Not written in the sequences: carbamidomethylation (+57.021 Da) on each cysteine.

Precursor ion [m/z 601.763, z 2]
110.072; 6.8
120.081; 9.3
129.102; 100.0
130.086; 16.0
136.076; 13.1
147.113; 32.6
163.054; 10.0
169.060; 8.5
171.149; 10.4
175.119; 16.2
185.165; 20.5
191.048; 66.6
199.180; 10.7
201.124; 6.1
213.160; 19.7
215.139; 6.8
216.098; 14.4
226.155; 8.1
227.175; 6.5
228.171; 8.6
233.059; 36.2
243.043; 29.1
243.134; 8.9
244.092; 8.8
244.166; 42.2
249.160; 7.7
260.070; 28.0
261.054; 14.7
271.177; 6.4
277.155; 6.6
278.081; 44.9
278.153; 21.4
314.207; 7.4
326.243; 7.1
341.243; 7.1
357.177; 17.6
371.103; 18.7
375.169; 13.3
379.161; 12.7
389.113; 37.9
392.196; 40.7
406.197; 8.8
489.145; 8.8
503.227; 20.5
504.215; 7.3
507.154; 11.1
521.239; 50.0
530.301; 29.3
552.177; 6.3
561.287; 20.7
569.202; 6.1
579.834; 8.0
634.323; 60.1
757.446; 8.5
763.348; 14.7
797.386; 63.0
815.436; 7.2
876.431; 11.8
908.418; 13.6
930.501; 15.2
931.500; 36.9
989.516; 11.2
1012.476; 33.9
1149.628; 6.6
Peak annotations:
147.113  y1 +K
278.153  y2 +M
392.196  y3 +N
521.239  y4 +E
634.323  y5 +L
797.386  y6 +Y
1012.476  y8 +SQ
191.048  b1 +(+43.01)-M(+15.99)
278.081  b2 +S
569.202  b4 +QY
129.102  y1-18
130.086  y1-17
375.169  y3-17
503.227  y4-18
504.215  y4-17
908.418  y7-17
260.070  b2-18
389.113  b3-17
552.177  b4-17
163.054  a1
215.139  LE-28 internal
216.098  SQ internal
243.134  LE internal
244.092  EN internal
249.160  YL-28 internal
277.155  YL internal
357.177  LEN internal
379.161  SQY internal
406.197  YLE internal
136.076  imm. Y
Candidates, best first:
#1 (+43.01)-M(+15.99)SQYLENMK | probable, 90%
Formula: C49H79N13O18S2; Calculated mass: 1201.5107 Da; Matched intensity: 61%; From protein: NADH-cytochrome b5 reductase 3 (Cyb5r3, Q9DCN2)

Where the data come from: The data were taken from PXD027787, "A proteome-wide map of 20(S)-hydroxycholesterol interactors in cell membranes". Source species: Mus musculus. Sample details: strain: NIH3T3; material: cell lysate; extract: biotinylated 20(S)-hydroxycholesterol probe pulldown. Protein cleavage by trypsin. How were the ions fragmented? By HCD.